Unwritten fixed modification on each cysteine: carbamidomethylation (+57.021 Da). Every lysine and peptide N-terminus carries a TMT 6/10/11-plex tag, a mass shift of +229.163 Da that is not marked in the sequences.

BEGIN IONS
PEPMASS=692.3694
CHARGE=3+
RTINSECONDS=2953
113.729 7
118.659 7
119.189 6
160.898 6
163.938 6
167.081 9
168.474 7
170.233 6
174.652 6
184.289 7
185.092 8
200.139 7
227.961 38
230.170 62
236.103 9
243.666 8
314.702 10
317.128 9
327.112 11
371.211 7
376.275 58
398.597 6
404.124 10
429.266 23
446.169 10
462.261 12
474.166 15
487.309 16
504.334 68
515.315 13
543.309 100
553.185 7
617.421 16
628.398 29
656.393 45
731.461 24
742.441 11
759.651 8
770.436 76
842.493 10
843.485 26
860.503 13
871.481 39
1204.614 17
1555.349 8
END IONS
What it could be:
1) AQNINTPSCENLQK	very strong
Mods: only the fixed ones | Elemental formula: C81[13C]8H149N23[15N]2O29S | Theoretical neutral mass: 2074.0883 Da | Intensity explained: 78% | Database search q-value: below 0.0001 | Taxon: Drosophila melanogaster | Neutral mass: 2074.086 Da
Peak identities:
543.309  b3
770.436  b5
504.334  y2
230.170  tag ion
376.275  y1
656.393  b4
871.481  b6
628.398  a4
843.485  y5-NH3
731.461  y4
429.266  b2
1204.614  y8
487.309  y2-NH3
617.421  y3
474.166  internal PSCE
515.315  a3
860.503  y5
742.441  a5
446.169  internal TPSC
842.493  y5-H2O
404.124  internal CEN
167.081  internal PS-H2O
185.092  internal PS

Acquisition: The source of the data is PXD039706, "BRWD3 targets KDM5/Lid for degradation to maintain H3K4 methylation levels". This one is from Drosophila melanogaster. The sample: material: embryos; time: 18-24 h after egg laying; extract: anti-HA immunoprecipitation; mixed conditions: BRWD3-HA IP and Oregon-R control IP, 3 replicates each. Peptides were produced with trypsin as the protease. Fragment spectra were generated by HCD and measured on Orbitrap Fusion.